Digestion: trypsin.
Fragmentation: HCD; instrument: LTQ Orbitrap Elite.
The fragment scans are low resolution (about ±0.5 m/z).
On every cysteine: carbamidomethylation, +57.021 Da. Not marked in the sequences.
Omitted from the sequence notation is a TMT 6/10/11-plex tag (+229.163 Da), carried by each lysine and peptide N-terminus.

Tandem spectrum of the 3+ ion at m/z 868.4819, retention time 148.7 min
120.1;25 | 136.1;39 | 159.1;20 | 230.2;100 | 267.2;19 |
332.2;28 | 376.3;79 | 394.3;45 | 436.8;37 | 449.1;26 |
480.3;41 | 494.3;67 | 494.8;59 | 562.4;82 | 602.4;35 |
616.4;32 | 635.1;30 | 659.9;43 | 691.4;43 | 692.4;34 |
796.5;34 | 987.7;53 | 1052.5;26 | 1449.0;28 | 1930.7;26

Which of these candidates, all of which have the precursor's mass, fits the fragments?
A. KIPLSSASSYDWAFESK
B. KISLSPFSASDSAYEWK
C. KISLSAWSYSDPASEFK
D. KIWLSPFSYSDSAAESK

KISLSPFSASDSAYEWK, choice B. For the b and y ions, the match counts are 2 for A, 9 for B, 4 for C and 2 for D.

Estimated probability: 99%
Fragment annotation: 120.1 [F immonium], 136.1 [Y immonium], 159.1 [W immonium], 376.3 [y1], 394.3 [b3^2], 494.3 [b5^2], 562.4 [y2], 616.4 [b7^2], 659.9 [b8^2], 691.4 [y3], 796.5 [b11^2], 987.7 [b5], 1449.0 [a10]